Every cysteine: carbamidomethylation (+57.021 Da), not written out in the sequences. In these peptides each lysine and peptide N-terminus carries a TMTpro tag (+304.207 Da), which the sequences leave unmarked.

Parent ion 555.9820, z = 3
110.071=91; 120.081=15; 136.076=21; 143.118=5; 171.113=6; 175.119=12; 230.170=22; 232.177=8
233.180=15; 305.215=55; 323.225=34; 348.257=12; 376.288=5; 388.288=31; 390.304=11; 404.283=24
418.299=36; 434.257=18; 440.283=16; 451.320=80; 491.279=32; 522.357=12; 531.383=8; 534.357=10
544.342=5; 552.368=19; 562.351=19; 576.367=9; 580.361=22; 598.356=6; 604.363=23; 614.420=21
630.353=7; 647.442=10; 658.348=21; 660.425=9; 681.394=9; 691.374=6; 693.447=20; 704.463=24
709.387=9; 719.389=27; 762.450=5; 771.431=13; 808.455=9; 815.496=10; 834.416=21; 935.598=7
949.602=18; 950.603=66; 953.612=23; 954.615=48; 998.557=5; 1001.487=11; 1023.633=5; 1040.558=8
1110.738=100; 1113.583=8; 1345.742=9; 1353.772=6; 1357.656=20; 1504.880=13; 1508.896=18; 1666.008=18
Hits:
  EGLDDQGLT[-18.0106]K, 35%
  none of these, 65%
Observed mass: 1664.924 Da
Fragment annotation:
m/z 451.320: y1
m/z 534.357: y2
m/z 647.442: y3
m/z 704.463: y4
m/z 434.257: b1
m/z 491.279: b2
m/z 604.363: b3
m/z 719.389: b4
m/z 834.416: b5
m/z 815.496: y5-NH3
m/z 1001.487: b7-H2O
m/z 576.367: a3
m/z 305.215: whole tag

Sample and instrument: Sample from Rattus norvegicus. Sample conditions: material: hippocampus; time: aged (70 weeks old at start); tmt mix: ethanol gavage and water gavage rats; fraction: 16. Proteins were cut into peptides with trypsin. The measurements were made on Q Exactive HF.